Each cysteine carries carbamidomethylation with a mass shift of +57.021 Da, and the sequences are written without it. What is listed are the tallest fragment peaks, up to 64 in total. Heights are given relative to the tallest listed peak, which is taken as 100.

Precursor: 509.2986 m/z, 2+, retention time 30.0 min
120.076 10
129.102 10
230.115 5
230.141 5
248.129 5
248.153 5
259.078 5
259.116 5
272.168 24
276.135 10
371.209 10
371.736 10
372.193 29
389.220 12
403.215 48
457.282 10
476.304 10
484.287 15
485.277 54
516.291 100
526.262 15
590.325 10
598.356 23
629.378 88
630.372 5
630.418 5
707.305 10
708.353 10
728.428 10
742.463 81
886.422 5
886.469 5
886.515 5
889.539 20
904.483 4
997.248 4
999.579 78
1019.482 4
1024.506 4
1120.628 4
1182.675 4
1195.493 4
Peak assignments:
y2	272.168
y3	403.215
y4	516.291
y5	629.378
y6	742.463
y6^2	371.736
y7	889.539
b2	276.135
b3	389.220
b3-18	371.209
b3-17	372.193
b4-18	484.287
b4-17	485.277
b5-17	598.356
b6-18	728.428
Interpretation: QFLLLMPR, 99%
Molecular formula: C48H80N12O10S; Monoisotopic mass: 1016.5841 Da; Mass error: -1.4 ppm; Explained intensity: 69%; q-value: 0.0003; Precursor neutral mass: 1016.583 Da; Order taken from the database: P7-R8

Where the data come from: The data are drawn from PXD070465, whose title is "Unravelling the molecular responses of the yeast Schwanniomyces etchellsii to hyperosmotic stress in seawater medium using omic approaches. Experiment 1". Experimental condition: organism: Schwanniomyces etchellsii; strain: CECT 11406; material: yeast cells. The peptides result from digestion with trypsin. Measurements were performed with TripleTOF 6600+ as the instrument.